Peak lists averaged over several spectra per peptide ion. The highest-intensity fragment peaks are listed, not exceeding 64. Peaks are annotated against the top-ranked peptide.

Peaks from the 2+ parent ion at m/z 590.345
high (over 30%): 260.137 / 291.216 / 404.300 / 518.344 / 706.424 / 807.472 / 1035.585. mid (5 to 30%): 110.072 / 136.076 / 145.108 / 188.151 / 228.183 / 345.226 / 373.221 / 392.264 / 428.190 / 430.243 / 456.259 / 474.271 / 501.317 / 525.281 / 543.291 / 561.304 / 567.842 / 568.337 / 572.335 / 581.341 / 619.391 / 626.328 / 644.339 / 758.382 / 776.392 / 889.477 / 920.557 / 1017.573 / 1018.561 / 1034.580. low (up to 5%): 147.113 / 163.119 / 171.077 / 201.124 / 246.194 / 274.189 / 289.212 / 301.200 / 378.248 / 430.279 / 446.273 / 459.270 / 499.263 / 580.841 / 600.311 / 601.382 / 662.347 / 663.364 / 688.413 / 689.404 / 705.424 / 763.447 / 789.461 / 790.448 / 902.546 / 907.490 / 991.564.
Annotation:
* 291.216 = y1
* 404.300 = y2
* 518.344 = y3
* 619.391 = y4
* 706.424 = y5
* 807.472 = y6
* 920.557 = y7
* 260.137 = b1
* 373.221 = b2
* 474.271 = b3
* 561.304 = b4
* 662.347 = b5
* 776.392 = b6
* 889.477 = b7
* 274.189 = y1-NH3
* 501.317 = y3-NH3
* 601.382 = y4-H2O
* 688.413 = y5-H2O
* 689.404 = y5-NH3
* 789.461 = y6-H2O
* 790.448 = y6-NH3
* 902.546 = y7-H2O
* 456.259 = b3-H2O
* 543.291 = b4-H2O
* 644.339 = b5-H2O
* 758.382 = b6-H2O
* 345.226 = a2
* 446.273 = a3
* 581.341 = precursor-H2O²⁺
* 145.108 = tag ion
Interpretation: (+144.10)-DITSTNLK(+144.10), very strong, 99%
Formula: C45[13C]6H90N12[15N]2O17 | Calculated mass: 1178.6750 Da | Stretches of unproven order: none

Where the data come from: Sample origin: Plasmodium falciparum. Fragmented using HCD.